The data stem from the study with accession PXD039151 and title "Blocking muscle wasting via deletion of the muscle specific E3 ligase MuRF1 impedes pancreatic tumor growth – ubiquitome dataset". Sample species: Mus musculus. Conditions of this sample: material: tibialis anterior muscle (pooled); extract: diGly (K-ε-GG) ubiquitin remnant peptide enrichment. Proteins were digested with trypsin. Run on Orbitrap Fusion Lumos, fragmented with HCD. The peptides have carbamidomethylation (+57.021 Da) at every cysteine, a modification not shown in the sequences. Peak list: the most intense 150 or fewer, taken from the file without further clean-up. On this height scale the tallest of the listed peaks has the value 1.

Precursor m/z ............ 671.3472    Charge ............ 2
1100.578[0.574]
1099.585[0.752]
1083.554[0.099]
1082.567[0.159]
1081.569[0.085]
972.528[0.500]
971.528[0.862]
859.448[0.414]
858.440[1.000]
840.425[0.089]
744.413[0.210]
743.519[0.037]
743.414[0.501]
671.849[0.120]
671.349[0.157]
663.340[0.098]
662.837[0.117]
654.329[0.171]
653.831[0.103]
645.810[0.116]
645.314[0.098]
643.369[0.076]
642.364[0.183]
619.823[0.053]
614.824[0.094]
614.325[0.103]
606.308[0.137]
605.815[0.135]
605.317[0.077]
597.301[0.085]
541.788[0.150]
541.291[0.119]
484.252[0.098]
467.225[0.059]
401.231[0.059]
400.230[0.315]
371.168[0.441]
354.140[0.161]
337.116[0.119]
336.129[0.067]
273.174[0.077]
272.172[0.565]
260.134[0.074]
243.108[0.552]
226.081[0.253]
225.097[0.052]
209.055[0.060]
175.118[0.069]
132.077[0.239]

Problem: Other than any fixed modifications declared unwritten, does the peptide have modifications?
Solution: Yes. Reportable: a diglycine remnant of ubiquitin on K7.

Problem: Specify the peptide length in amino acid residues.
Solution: It has 10 residues.

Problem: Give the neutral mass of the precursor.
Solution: Take the m/z, subtract 1.00728, multiply what remains by 2, and you get 1340.680 Da.

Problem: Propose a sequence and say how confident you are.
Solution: NQQLDTK(gg)QPR
Probability: 99%

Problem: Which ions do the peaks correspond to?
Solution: y6 = 858.440 | y7 = 971.528 | y8 = 1099.585 | y2 = 272.172 | b2 = 243.108 | y5 = 743.414 | y7 isotope = 972.528 | b3 = 371.168 | y6 isotope = 859.448 | y3 = 400.230 | b2-17 = 226.081 | y5 isotope = 744.413 | y4 = 642.364 | b3-17 = 354.140 | y8-17 = 1082.567 | precursor(2+) = 671.349 | y8-17(2+) = 541.788 | y9-17(2+) = 605.815 | precursor(2+) isotope = 671.849 | y8-18(2+) = 541.291 | precursor-17(2+) = 662.837 | y9(2+) = 614.325 | precursor-17(2+) isotope = 663.340 | b4 = 484.252 | y9(2+) isotope = 614.824 | y6-18 = 840.425 | y8-18 = 1081.569 | y2 isotope = 273.174 | y9-18(2+) = 605.317 | y4 isotope = 643.369 | y1 = 175.118 | b4-17 = 467.225 | y3 isotope = 401.231 | b2-18 = 225.097

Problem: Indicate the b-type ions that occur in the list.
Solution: b2, b3 and b4.

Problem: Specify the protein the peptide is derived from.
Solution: Myosin-2 (Myh2, G3UW82), residues 447 to 456; it is shared, with other genes numbering 4.